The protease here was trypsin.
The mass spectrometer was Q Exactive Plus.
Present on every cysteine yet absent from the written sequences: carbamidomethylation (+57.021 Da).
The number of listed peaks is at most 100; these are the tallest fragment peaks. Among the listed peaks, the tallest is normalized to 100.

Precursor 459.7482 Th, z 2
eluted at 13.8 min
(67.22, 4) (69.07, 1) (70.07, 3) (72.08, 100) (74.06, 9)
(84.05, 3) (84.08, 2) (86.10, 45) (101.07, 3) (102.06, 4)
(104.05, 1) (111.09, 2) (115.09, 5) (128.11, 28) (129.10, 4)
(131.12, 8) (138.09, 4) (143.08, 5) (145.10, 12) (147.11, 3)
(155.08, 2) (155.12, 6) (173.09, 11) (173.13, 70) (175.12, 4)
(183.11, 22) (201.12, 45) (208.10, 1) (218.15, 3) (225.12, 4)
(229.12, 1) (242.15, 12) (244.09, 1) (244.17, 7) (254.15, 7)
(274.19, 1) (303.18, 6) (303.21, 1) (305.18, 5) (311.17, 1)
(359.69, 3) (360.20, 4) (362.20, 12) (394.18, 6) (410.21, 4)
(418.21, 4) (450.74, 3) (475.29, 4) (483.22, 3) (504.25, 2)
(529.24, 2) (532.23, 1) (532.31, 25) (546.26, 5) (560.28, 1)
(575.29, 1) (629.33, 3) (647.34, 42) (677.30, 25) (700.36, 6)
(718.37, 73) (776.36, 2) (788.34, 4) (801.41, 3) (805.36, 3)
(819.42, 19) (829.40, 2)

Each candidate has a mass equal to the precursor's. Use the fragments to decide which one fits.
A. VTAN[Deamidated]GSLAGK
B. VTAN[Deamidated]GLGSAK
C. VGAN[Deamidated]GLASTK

B. Matched fragment ions of the b and y series: 9 for A, 12 for B and 3 for C.

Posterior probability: 99%
Explained peaks: 147.11 -> y1, 218.15 -> y2, 305.18 -> y3, 362.20 -> y4, 475.29 -> y5, 532.31 -> y6, 647.34 -> y7, 718.37 -> y8, 359.69 -> y8²⁺, 819.42 -> y9, 410.21 -> y9²⁺, 201.12 -> b2, 129.10 -> y1-H2O, 629.33 -> y7-H2O, 700.36 -> y8-H2O, 801.41 -> y9-H2O, 183.11 -> b2-H2O, 254.15 -> b3-H2O, 173.13 -> a2, 244.17 -> a3, 450.74 -> p-H2O²⁺, 145.10 -> internal TA-CO, 155.08 -> internal TA-H2O, 173.09 -> internal TA, 244.09 -> internal AN[Deamidated]G, 72.08 -> imm V, 74.06 -> imm T, 84.08 -> imm K-NH3, 86.10 -> imm L/I